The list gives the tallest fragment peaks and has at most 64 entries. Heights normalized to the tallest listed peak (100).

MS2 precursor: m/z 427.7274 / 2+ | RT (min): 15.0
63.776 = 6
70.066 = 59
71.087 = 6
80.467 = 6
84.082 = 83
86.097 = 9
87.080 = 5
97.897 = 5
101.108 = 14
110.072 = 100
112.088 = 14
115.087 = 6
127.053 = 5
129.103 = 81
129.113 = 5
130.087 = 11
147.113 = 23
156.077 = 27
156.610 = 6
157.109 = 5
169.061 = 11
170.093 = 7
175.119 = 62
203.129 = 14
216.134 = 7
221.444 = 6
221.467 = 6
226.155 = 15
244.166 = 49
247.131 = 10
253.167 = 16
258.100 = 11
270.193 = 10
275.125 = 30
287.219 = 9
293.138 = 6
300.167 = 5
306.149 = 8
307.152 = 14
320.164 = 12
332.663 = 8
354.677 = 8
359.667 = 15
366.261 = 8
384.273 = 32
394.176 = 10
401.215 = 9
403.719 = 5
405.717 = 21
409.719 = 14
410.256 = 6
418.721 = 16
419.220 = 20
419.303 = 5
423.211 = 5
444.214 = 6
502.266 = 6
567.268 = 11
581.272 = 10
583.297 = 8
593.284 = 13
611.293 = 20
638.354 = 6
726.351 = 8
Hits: {"KSHTPER": "80%"}
Interpreted peaks:
- imm. P, 70.07
- imm. K-NH3, 84.08
- a1, 101.11
- imm. H, 110.07
- imm. R-NH3, 112.09
- imm. R, 129.11
- y1-H2O, 157.11
- y1, 175.12
- b2, 216.13
- y5 2+, 320.16
- y6-H2O 2+, 354.68
- y3, 401.22
- prec-H2O 2+, 418.72
- y4, 502.27
- y6, 726.35

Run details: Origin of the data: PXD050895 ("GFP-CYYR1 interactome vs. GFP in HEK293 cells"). Derived from Homo sapiens. Sample conditions: strain: HEK293; material: cell lysate; extract: GFP-Trap affinity pull-down. Proteolysis was carried out with trypsin. Instrument: Q Exactive HF-X (fragmentation by HCD).